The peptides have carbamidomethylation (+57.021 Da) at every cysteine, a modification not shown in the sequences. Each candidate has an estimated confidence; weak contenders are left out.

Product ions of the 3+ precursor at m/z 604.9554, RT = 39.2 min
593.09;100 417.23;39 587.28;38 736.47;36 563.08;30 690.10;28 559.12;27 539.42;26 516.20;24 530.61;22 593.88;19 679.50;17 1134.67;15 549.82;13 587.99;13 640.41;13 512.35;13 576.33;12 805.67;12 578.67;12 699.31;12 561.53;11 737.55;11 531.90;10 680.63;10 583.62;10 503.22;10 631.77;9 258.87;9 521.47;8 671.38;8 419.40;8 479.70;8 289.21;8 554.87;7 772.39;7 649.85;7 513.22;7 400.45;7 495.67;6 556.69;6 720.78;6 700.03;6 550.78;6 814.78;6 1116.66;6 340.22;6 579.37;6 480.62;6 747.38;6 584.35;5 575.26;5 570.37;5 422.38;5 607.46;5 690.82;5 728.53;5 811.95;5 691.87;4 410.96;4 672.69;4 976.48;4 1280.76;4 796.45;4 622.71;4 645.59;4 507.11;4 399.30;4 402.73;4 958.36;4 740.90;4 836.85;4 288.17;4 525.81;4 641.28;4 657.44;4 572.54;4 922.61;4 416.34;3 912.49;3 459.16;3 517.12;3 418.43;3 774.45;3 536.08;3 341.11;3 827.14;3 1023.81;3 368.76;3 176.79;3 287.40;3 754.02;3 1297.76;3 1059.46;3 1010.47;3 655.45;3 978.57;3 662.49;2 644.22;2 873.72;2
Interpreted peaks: y2 at 289.21 | y3 at 417.23 | y4 at 516.20 | y4(2+) at 258.87 | y5 at 679.50 | y6 at 736.47 | y7(2+) at 419.40 | y8(2+) at 512.35 | y9(2+) at 563.08 | b4 at 416.34 | b5 at 503.22 | b9 at 976.48 | b10(2+) at 539.42 | b11 at 1134.67 | b12 at 1297.76 | y14-H2O(2+) at 805.67 | b7-H2O at 671.38 | b9-H2O(2+) at 479.70 | b10-H2O(2+) at 530.61 | b11-H2O(2+) at 559.12 | b12-H2O(2+) at 640.41 | b13-H2O(2+) at 690.10 | y12(2+) or b13(2+) at 699.31 | y4 13C at 517.12 | y6 13C at 737.55
Best hit: ANTESSVTWTGYVQNR
Conf.: 99%
Molecular formula: C77H117N23O28; Calculated monoisotopic mass: 1811.8438 Da; Mass error: +0.3 ppm; Intensity explained: 42%; Bond coverage: 10 of 15; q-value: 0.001; Termini: one end was not made by the enzyme

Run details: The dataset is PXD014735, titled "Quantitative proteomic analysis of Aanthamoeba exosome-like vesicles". Sample from Acanthamoeba castellanii. The study characterises extracellular vesicles released by the free-living amoeba Acanthamoeba castellanii and tests their effects on host cells. Vesicles purified from culture supernatant were profiled by label-free LC-MS/MS proteomics in a single run. Sample conditions: strain: ATCC 30010; material: extracellular vesicles from culture supernatant; medium: PYG medium (proteose peptone yeast extract glucose); extract: exosome-like vesicle protein, trypsin digest, desalted. Enzyme: trypsin. Instrument and fragmentation method: LTQ Orbitrap, CID. Fragment tolerance: 0.5 m/z.